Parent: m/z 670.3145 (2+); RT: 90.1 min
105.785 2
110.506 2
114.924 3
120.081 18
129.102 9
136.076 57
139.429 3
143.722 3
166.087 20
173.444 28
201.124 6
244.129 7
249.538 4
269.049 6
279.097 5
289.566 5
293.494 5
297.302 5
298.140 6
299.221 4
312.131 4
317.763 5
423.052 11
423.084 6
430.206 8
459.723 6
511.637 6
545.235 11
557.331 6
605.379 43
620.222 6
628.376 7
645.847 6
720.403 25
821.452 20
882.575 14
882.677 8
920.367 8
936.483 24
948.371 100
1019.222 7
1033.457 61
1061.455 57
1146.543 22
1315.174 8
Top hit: (pyro)-QEYDTDGRLIF
Assignment confidence: 99%
Mods: cyclisation to pyroglutamate on the N-terminus | Elemental formula: C60H86N14O21 | Calculated mass: 1338.6092 Da | Explained intensity: 65% | Bonds covered: 7 of 10 | Source protein: Histone-lysine N-methyltransferase SETD7 (SETD7, Q8WTS6) | Organism: Homo sapiens | Neutral mass: 1338.614 Da | Residues the ladder does not order: Q1-Y3, G7-R8
Identified fragments: [(120.081, "F immonium"), (136.076, "Y immonium"), (166.087, "y1"), (279.097, "int YD"), (430.206, "int TDGR"), (605.379, "y5"), (620.222, "b5"), (720.403, "y6"), (821.452, "y7"), (936.483, "y8"), (948.371, "b8"), (1033.457, "a9"), (1061.455, "b9")]

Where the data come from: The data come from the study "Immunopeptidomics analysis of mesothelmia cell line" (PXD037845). Sample origin: Homo sapiens. The peptides went into the measurement without being digested by a protease. The instrument was Orbitrap Fusion.